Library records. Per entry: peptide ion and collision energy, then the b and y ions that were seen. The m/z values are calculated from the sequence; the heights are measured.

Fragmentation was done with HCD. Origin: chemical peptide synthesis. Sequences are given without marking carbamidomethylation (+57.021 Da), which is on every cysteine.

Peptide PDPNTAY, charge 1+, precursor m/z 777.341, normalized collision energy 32
182.081 9 y1
213.087 45 b2
310.140 6 b3
354.166 6 y3
424.183 24 b4
525.230 18 b5
565.262 100 y5
596.267 30 b6

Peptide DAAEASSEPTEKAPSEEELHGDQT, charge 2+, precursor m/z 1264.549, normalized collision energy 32
187.071 20 b2
248.124 2 y2
258.108 37 b3
387.151 48 b4
420.173 3 y4
458.188 38 b5
545.220 21 b6
557.231 100 y5
632.252 7 b7
670.315 23 y6
761.295 18 b8
799.358 10 y7
884.405 29 y16(2+)
928.401 9 y8
948.927 6 y17(2+)
992.443 5 y18(2+)
1035.958 10 y19(2+)
1054.966 13 b20(2+)
1057.443 4 y9
1071.477 10 y20(2+)
1083.477 8 b21(2+)
1088.438 4 b11
1135.998 4 y21(2+)
1140.991 13 b22(2+)
1144.475 4 y10
1205.020 10 b23(2+)
1207.036 4 y23(2+)
1241.528 50 y11
1287.570 23 b13
1312.565 18 y12
1440.660 5 y13

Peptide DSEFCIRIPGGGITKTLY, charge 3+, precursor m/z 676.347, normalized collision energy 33
182.081 100 y1
203.066 67 b2
295.165 24 y2
313.181 4 y5(2+)
332.109 61 b3
396.213 8 y3
454.700 17 b7(2+)
479.177 17 b4
503.782 62 y10(2+)
524.308 19 y4
625.356 36 y5
638.375 44 y12(2+)
639.208 6 b5
694.917 38 y13(2+)
774.932 61 y14(2+)
848.466 49 y15(2+)
852.483 31 y8
908.393 32 b7
912.987 11 y16(2+)
1006.557 36 y10
1021.477 19 b8

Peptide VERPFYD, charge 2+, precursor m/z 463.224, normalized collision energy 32
134.045 26 y1
229.118 7 b2
297.108 19 y2
315.174 3 b5(2+)
385.219 24 b3
482.272 4 b4
541.229 5 y4
629.341 100 b5
697.330 27 y5
792.404 14 b6
826.373 45 y6

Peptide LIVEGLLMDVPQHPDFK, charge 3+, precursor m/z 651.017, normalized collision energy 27
147.113 3 y1
227.175 58 b2
294.181 16 y2
326.244 7 b3
434.719 6 y7(2+)
484.253 5 y8(2+)
506.261 22 y4
512.308 7 b5
607.287 16 y10(2+)
663.829 14 y11(2+)
720.371 6 y12(2+)
748.882 29 y13(2+)
813.403 32 y14(2+)
862.937 100 y15(2+)
868.431 63 y7
919.479 7 y16(2+)
967.500 18 y8
1082.526 19 y9
1213.567 26 y10
1326.651 14 y11

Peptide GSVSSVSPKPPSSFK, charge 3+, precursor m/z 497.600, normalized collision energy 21
145.061 7 b2
244.129 3 b3
331.161 2 b4
444.253 1 y8(2+)
487.769 4 y9(2+)
537.303 4 y10(2+)
580.819 19 y11(2+)
624.335 100 y12(2+)
662.351 2 y6
673.869 40 y13(2+)

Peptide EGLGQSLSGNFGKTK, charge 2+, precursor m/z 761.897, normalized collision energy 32
147.113 9 y1
187.071 28 b2
248.160 27 y2
300.155 11 b3
357.177 7 b4
376.255 9 y3
419.725 2 y8(2+)
433.277 28 y4
476.267 1 y9(2+)
485.235 8 b5
519.783 5 y10(2+)
572.267 3 b6
580.345 18 y5
583.812 5 y11(2+)
612.323 32 y12(2+)
668.865 13 y13(2+)
685.352 2 b7
694.388 9 y6
697.375 11 y14(2+)
751.410 43 y7
838.442 100 y8
943.448 1 b10
951.526 46 y9
1038.558 94 y10
1090.516 2 b11
1166.616 11 y11
1223.638 30 y12
1275.633 1 b13
1376.680 2 b14

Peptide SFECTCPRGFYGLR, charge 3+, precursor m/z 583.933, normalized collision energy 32
175.119 10 y1
235.108 16 b2
345.224 1 y3
364.150 3 b3
434.743 1 y7(2+)
483.269 13 y8(2+)
508.288 2 y4
563.285 15 y9(2+)
613.809 24 y10(2+)
693.824 56 y11(2+)
712.378 3 y6
758.345 100 y12(2+)
831.879 4 y13(2+)

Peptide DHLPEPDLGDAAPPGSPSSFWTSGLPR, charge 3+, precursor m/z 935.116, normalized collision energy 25
272.172 2 y2
366.177 2 b3
459.222 1 b8(2+)
545.246 3 b10(2+)
580.765 6 b11(2+)
592.273 3 b5
616.283 3 b12(2+)
617.814 4 y11(2+)
661.330 1 y12(2+)
664.810 1 b13(2+)
738.367 2 y14(2+)
785.363 1 b16(2+)
786.894 100 y15(2+)
804.352 1 b7
816.436 2 y7
822.412 2 y16(2+)
917.436 2 b8
963.505 2 y8
1050.537 1 y9
1089.485 3 b10
1160.522 4 b11
1231.559 36 b12
1234.621 8 y11
1378.675 1 y13
1475.728 5 y14
1572.781 8 y15

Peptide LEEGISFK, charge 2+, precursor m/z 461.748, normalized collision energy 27
147.113 4 y1
243.134 46 b2
294.181 7 y2
372.177 3 b3
381.213 19 y3
429.198 1 b4
494.297 3 y4
551.319 25 y5
680.361 100 y6
809.404 53 y7